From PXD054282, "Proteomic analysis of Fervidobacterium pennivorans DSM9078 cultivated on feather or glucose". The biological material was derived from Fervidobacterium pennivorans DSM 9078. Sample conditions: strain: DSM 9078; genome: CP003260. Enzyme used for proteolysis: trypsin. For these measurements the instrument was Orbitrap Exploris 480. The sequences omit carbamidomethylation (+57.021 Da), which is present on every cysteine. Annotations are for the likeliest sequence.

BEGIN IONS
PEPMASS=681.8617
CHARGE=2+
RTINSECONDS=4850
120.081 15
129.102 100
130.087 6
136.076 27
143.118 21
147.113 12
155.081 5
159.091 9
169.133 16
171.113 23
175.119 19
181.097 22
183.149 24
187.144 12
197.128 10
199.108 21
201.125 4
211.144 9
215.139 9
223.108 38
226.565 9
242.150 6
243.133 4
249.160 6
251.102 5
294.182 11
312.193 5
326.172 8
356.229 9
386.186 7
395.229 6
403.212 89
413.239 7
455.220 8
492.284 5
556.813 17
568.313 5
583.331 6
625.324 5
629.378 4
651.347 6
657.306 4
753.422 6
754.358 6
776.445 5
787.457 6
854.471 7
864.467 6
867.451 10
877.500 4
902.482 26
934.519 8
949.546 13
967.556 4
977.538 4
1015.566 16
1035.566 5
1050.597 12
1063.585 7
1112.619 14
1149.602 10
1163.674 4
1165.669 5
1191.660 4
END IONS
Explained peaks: 147.113 y1 +K, 787.457 y7, 902.482 y8 +D, 1015.566 y9 +L, 1112.619 y10 +P, 556.813 y10^2, 251.102 b2 +SY, 129.102 y1-H2O, 130.087 y1-NH3, 223.108 a2, 326.172 int(PLD), 413.239 int(AVEL), 136.076 immonium Y
What it could be:
* SYPLDEAVELVK (90%)
Molecular formula: C62H99N13O21 | Monoisotopic mass: 1361.7078 Da | Precursor error: +0.7 ppm | Share of listed intensity explained: 34% | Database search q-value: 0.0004 | Observed mass: 1361.709 Da | Order taken from the database: S1-Y2, E6-V11